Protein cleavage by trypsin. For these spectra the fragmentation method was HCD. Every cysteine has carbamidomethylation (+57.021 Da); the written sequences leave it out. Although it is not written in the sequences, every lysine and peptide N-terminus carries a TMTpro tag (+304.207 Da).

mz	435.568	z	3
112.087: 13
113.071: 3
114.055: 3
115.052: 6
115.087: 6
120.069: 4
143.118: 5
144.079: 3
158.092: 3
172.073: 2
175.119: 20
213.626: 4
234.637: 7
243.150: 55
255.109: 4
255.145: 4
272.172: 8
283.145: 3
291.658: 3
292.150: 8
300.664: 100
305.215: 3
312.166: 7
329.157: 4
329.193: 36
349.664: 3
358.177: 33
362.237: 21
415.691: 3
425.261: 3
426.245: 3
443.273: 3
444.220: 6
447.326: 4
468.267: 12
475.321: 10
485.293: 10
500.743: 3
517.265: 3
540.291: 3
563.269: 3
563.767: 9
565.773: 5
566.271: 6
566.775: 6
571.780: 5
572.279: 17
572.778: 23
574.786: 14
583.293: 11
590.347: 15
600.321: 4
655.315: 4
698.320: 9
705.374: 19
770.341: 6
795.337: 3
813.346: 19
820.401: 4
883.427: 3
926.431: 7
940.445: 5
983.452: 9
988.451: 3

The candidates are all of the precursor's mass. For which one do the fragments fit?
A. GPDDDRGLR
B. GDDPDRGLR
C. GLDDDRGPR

C, sequence GLDDDRGPR. How many b and y ions does each candidate match? 2 for A, 2 for B and 15 for C.

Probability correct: 99%
Matched peaks: 112.087 (imm R-NH3); 158.092 (y1-NH3); 175.119 (y1); 234.637 (y4-NH3++); 243.150 (y4++); 255.145 (y2-NH3); 272.172 (y2); 291.658 (y5-H2O++); 292.150 (y5-NH3++); 300.664 (y5++); 305.215 (intact tag); 312.166 (y3-NH3); 329.157 (int. DRG); 329.193 (y3); 349.664 (y6-NH3++); 358.177 (y6++); 362.237 (b1); 415.691 (y7++); 447.326 (a2); 468.267 (y4-NH3); 475.321 (b2); 485.293 (y4); 517.265 (b7++); 583.293 (y5-NH3); 590.347 (b3); 600.321 (y5); 698.320 (y6-NH3); 705.374 (b4); 813.346 (y7-NH3); 820.401 (b5); 926.431 (y8-NH3)